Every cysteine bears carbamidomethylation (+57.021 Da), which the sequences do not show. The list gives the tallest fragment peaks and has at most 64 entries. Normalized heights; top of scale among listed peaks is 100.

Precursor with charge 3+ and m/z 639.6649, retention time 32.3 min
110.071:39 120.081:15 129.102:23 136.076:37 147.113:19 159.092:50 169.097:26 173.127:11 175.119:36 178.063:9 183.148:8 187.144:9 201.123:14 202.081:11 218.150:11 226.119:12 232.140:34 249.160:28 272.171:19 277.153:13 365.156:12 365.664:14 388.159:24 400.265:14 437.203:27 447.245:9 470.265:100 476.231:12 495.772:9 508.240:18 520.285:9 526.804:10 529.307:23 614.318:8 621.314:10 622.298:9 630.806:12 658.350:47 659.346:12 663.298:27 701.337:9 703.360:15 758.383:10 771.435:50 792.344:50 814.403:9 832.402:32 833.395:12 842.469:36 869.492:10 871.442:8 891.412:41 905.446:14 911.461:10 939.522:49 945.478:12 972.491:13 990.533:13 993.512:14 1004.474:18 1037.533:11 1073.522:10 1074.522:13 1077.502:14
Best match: KKVDDDLGTIENLEEAK
P(correct): 0.90
Modifications: none
Elemental formula: C81H137N21O32
Taxon: Bos taurus
Observed mass: 1915.973 Da
Assigned peaks: 832.402 y7, 129.102 b2++, 147.113 y1, 703.360 y6, 201.123 y2-NH3, 972.491 b9, 476.231 y4, 945.478 y8, 218.150 y2, 814.403 y7-H2O, 701.337 b6, 871.442 b8

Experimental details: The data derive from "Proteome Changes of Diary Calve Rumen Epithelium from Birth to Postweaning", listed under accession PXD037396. Sample origin: Bos taurus. Experimental condition: strain: Holstein; material: rumen epithelium. Protease: trypsin. The instrument in this experiment was Q Exactive HF; ions were fragmented by HCD.